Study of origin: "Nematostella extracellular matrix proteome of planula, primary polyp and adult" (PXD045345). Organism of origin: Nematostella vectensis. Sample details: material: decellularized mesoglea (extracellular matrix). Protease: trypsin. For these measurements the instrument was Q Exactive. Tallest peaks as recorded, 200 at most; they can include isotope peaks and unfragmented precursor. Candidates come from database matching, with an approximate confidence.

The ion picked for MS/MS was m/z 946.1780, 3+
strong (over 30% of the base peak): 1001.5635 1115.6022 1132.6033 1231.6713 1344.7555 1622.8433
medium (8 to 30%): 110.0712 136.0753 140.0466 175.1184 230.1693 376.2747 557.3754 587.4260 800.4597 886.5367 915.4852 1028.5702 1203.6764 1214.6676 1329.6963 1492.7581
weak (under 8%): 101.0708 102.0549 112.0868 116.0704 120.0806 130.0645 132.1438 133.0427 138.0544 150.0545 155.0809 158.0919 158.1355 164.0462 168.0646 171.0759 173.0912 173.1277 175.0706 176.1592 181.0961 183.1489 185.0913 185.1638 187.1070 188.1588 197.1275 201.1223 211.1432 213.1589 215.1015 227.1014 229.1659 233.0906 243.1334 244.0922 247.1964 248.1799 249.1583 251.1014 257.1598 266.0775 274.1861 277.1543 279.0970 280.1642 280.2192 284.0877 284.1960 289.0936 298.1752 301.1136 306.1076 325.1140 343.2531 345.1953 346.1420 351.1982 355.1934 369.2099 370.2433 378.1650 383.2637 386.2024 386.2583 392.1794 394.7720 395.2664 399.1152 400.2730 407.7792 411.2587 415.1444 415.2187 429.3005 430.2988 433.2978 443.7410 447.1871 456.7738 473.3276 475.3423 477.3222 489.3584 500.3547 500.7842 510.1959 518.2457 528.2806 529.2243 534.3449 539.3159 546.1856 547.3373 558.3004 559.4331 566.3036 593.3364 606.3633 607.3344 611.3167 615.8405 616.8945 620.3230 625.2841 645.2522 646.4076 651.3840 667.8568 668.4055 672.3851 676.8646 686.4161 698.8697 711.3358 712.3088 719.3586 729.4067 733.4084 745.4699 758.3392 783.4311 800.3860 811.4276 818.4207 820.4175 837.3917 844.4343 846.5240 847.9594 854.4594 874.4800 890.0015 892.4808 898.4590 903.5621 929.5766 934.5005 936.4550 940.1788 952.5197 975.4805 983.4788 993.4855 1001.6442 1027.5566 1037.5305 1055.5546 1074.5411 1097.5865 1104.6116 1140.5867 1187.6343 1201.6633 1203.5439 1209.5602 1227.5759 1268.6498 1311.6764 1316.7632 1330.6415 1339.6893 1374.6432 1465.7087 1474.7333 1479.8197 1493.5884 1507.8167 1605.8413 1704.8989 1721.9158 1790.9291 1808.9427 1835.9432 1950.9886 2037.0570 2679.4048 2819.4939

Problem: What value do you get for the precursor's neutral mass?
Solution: 2835.512 Da [(m/z − 1.00728) × 3].

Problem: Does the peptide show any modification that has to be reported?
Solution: Yes - a TMT 6/10/11-plex tag on the N-terminus and a TMT 6/10/11-plex tag on K1.

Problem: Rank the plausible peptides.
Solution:
* (tmt)-K(tmt)PSDDMVIYDVSIDNEGLIVR	confident

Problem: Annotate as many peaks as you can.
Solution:
102.0549: imm. E
112.0868: imm. R-NH3
136.0753: imm. Y
158.0919: y1-NH3
173.1277: int SI-CO
175.1184: y1
185.0913: int PS
185.1638: int VI-CO
187.1070: int VS
201.1223: int SI
213.1589: int VI
215.1015: int DV
230.1693: intact tag
244.0922: int NE
249.1583: int IY-CO
251.1014: int YD-CO
257.1598: y2-NH3
274.1861: y2
277.1543: int IY
279.0970: int YD
284.1960: int GLI
301.1136: int NEG
346.1420: int DMV
370.2433: y3-NH3
378.1650: int YDV
383.2637: int GLIV
386.2583: b3 2+
392.1794: int IYD
415.1444: int PSDD
415.2187: int DVSI
500.3547: y4
546.1856: int PSDDM
557.3754: y5
558.3004: y10 2+
559.4331: a1
587.4260: b1
607.3344: b7-H2O 2+
645.2522: int PSDDMV
668.4055: y6-H2O
686.4161: y6
783.4311: y7-NH3
800.4597: y7
886.5367: b4
898.4590: y8-NH3
915.4852: y8
940.1788: prec-H2O 3+
952.5197: b13-H2O 2+
1001.5635: b5
1028.5702: y9
1097.5865: y10-H2O
1104.6116: a6
1115.6022: y10
1132.6033: b6
1203.6764: a7
1214.6676: y11
1231.6713: b7
1311.6764: y12-H2O
1316.7632: a8
1329.6963: y12
1344.7555: b8
1479.8197: a9
1492.7581: y13
1507.8167: b9
1605.8413: y14
1622.8433: b10
1704.8989: y15
1721.9158: b11
1790.9291: b12-H2O
1808.9427: b12
1835.9432: y16
1950.9886: y17
2037.0570: b14

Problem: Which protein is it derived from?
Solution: L-fucose kinase (NEMVEDRAFT_v1g168454, A7SAS0), residues 1015 to 1035.

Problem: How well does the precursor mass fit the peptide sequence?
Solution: By calculation the m/z is 946.1771, which means an error of +1.0 ppm.